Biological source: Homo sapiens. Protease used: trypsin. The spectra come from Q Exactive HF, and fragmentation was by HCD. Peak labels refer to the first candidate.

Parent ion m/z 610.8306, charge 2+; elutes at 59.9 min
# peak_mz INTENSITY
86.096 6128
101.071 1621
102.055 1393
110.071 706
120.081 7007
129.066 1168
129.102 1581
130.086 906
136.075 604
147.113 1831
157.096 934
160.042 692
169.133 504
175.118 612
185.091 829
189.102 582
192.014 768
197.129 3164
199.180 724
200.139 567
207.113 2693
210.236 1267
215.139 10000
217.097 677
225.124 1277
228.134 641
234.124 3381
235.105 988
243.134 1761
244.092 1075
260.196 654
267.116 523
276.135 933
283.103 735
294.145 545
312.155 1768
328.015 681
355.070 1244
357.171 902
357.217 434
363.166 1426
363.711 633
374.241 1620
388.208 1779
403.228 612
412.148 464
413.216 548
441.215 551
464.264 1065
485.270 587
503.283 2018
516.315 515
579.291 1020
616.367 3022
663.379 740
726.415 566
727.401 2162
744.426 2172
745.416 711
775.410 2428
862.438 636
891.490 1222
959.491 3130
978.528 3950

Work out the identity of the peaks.
147.113 y1 +K
260.196 y2 +I
374.241 y3 +N
503.283 y4 +E
616.367 y5 +I
744.426 y6 +Q
891.490 y7 +F
978.528 y8 +S
243.134 b2 +EI
129.102 y1-H2O
130.086 y1-NH3
357.217 y3-NH3
485.270 y4-H2O
726.415 y6-H2O
727.401 y6-NH3
363.711 y6-H2O^2
225.124 b2-H2O
312.155 b3-H2O
102.055 a1
215.139 a2
200.139 internal-NI-CO
228.134 internal-NI
244.092 internal-EN
276.135 internal-FQ
363.166 internal-SFQ
86.096 imm L/I
101.071 imm Q
120.081 imm F

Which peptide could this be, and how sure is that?
EISFQIENIK [99%]
Likely co-fragmented peptide: NFPSPVDAAFR/2 at m/z 610.81, with y1 175.118, y4 464.264, y5 579.291, y7 775.410, y8 862.438, y9 959.491